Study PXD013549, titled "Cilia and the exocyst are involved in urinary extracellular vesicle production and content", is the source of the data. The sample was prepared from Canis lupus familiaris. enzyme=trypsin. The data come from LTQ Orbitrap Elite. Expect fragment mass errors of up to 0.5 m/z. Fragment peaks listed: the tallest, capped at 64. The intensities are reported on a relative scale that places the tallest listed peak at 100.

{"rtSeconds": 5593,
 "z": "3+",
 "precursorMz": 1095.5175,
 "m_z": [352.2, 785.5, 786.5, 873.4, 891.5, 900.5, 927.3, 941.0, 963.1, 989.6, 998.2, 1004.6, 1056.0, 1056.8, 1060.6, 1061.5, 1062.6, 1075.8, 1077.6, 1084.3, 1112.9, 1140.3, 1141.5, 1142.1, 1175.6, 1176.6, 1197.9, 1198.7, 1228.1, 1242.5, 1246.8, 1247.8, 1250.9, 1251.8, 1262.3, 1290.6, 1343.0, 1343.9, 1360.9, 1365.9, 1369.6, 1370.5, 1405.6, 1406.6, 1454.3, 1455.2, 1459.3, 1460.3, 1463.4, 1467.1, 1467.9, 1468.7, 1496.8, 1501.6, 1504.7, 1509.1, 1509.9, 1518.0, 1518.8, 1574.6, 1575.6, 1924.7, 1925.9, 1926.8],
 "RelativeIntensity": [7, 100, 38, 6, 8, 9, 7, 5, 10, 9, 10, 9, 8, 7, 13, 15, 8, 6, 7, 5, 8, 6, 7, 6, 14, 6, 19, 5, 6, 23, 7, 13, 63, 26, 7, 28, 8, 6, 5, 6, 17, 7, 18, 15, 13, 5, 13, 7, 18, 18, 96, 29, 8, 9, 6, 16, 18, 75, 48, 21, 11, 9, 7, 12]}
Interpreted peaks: y7 at 785.5 | y8 at 900.5 | y9 at 1060.6 | y10 at 1175.6 | y11 at 1290.6 | y12 at 1405.6 | y13 at 1504.7 | y16 at 1924.7 | y16 2+ at 963.1 | y18 2+ at 1084.3 | y20 2+ at 1141.5 | y21 2+ at 1197.9 | y22 2+ at 1262.3 | y26 2+ at 1467.1 | y27 2+ at 1518.0 | y28 2+ at 1574.6 | b3 at 352.2 | b8 at 891.5 | b9 at 1004.6 | b12 at 1246.8 | b13 at 1360.9 | b18 2+ at 998.2 | b19 2+ at 1056.0 | b22 2+ at 1250.9 | b26 2+ at 1463.4 | b26-H2O 2+ at 1454.3 | y19 2+ or b20 2+ at 1112.9 | y7 isotope at 786.5 | y10 isotope at 1176.6 | y12 isotope at 1406.6 | y16 isotope at 1925.9
Top candidate: HLTPVTLELGGKNPC[+57.0215]YVDDDC[+57.0215]DPQTVANR
Certainty: 0.99
PTMs: carbamidomethylation on C15 and carbamidomethylation on C21 | Molecular formula: C138H218N40O49S2 | Precursor mass error: +2.1 ppm | Share of listed intensity explained: 55% | Bonds covered: 17 of 28